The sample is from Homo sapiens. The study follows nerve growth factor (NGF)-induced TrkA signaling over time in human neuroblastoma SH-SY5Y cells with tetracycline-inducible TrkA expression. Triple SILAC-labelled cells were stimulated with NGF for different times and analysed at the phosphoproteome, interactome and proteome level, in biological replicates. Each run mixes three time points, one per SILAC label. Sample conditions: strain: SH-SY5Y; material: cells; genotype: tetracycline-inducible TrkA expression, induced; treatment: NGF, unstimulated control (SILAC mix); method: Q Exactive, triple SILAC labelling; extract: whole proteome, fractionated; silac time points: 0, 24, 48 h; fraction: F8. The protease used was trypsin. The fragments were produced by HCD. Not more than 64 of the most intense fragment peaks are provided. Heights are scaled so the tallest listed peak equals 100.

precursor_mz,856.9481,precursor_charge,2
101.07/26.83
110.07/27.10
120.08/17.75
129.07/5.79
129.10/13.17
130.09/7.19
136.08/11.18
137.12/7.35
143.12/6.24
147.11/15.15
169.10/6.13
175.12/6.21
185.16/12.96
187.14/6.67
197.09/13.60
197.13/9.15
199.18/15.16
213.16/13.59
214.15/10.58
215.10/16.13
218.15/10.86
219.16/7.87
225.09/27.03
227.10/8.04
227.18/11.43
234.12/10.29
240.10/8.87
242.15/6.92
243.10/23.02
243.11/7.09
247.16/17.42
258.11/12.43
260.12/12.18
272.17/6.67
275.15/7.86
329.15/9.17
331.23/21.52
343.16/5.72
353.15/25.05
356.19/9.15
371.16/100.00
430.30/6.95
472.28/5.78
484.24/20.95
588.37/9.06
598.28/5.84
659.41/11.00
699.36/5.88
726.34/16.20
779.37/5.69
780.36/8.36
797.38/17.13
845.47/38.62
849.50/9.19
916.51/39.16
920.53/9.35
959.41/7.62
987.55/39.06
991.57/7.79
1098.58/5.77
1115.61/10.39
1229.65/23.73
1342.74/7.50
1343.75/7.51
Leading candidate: [Acetyl]-AEQINQAAGEASAVLAK, 99%
Molecular formula: C72H121N21O27
Intensity explained: 72%
Cleavages seen: 13 of 16
Protein match: Stomatin-like protein 2, mitochondrial (STOML2, Q9UJZ1)
Protein's organism: Homo sapiens
Order not shown by the fragments: A1-E2, G9-E10, S12-A13
Peak labels: 101.07 immonium Q | 129.07 internal-AG | 129.10 y1-H2O | 130.09 y1-NH3 | 147.11 y1 | 185.16 internal-VL-CO | 213.16 internal-VL | 214.15 internal-QI-CO | 215.10 a2 | 218.15 y2 | 225.09 b2-H2O | 240.10 internal-EQ-H2O | 242.15 internal-QI | 243.10 b2 | 243.11 internal-NQ | 258.11 internal-EQ | 329.15 internal-AAGE | 331.23 y3 | 343.16 a3 | 353.15 b3-H2O | 356.19 internal-QIN | 371.16 b3 | 430.30 y4 | 484.24 b4 | 588.37 y6 | 598.28 b5 | 659.41 y7 | 726.34 b6 | 779.37 b7-H2O | 780.36 b7-NH3 | 797.38 b7 | 845.47 y9 | 916.51 y10 | 987.55 y11 | 1098.58 y12-NH3 | 1115.61 y12 | 1229.65 y13 | 1342.74 y14 | 1343.75 y14+i